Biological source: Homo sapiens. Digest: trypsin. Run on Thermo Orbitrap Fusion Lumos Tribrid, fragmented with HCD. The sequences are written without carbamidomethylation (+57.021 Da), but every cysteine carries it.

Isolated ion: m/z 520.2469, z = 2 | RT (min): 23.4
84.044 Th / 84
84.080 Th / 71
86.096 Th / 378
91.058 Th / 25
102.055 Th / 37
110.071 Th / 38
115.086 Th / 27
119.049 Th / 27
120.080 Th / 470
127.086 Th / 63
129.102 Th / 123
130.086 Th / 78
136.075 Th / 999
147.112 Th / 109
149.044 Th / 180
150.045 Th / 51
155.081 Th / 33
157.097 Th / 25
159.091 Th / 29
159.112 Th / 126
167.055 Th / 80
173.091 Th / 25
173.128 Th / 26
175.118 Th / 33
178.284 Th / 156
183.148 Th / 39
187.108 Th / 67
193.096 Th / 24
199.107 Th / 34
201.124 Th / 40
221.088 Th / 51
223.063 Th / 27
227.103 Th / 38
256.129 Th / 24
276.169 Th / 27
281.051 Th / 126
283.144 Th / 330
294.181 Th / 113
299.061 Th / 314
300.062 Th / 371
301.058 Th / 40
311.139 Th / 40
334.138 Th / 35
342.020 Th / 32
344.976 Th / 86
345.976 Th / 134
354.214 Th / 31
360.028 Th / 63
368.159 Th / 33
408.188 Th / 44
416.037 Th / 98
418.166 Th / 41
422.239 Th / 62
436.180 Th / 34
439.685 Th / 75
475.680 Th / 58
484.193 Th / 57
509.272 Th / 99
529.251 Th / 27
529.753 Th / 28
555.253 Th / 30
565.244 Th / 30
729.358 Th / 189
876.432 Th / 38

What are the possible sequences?
YFGYSGAFK [99%]

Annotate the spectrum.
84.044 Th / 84 [n/a]
84.080 Th / 71 [immonium K-NH3]
86.096 Th / 378 [n/a]
91.058 Th / 25 [n/a]
102.055 Th / 37 [n/a]
110.071 Th / 38 [n/a]
115.086 Th / 27 [n/a]
119.049 Th / 27 [n/a]
120.080 Th / 470 [immonium F]
127.086 Th / 63 [n/a]
129.102 Th / 123 [y1-H2O]
130.086 Th / 78 [y1-NH3]
136.075 Th / 999 [immonium Y]
147.112 Th / 109 [y1]
149.044 Th / 180 [n/a]
150.045 Th / 51 [n/a]
155.081 Th / 33 [n/a]
157.097 Th / 25 [n/a]
159.091 Th / 29 [n/a]
159.112 Th / 126 [n/a]
167.055 Th / 80 [n/a]
173.091 Th / 25 [n/a]
173.128 Th / 26 [n/a]
175.118 Th / 33 [n/a]
178.284 Th / 156 [n/a]
183.148 Th / 39 [n/a]
187.108 Th / 67 [n/a]
193.096 Th / 24 [n/a]
199.107 Th / 34 [n/a]
201.124 Th / 40 [n/a]
221.088 Th / 51 [n/a]
223.063 Th / 27 [n/a]
227.103 Th / 38 [n/a]
256.129 Th / 24 [n/a]
276.169 Th / 27 [y2-H2O]
281.051 Th / 126 [n/a]
283.144 Th / 330 [a2]
294.181 Th / 113 [y2]
299.061 Th / 314 [n/a]
300.062 Th / 371 [n/a]
301.058 Th / 40 [n/a]
311.139 Th / 40 [b2]
334.138 Th / 35 [n/a]
342.020 Th / 32 [n/a]
344.976 Th / 86 [n/a]
345.976 Th / 134 [n/a]
354.214 Th / 31 [n/a]
360.028 Th / 63 [n/a]
368.159 Th / 33 [b3]
408.188 Th / 44 [n/a]
416.037 Th / 98 [n/a]
418.166 Th / 41 [n/a]
422.239 Th / 62 [y4]
436.180 Th / 34 [n/a]
439.685 Th / 75 [n/a]
475.680 Th / 58 [n/a]
484.193 Th / 57 [n/a]
509.272 Th / 99 [y5]
529.251 Th / 27 [n/a]
529.753 Th / 28 [n/a]
555.253 Th / 30 [n/a]
565.244 Th / 30 [n/a]
729.358 Th / 189 [y7]
876.432 Th / 38 [y8]

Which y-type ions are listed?
y1, y2, y4, y5, y7 and y8.

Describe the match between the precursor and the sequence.
Error in ppm: -1.8 (calculated m/z 520.2478).

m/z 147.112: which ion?
m/z 147.112 is assigned as y1, that is, the last residue (K), charge 1+.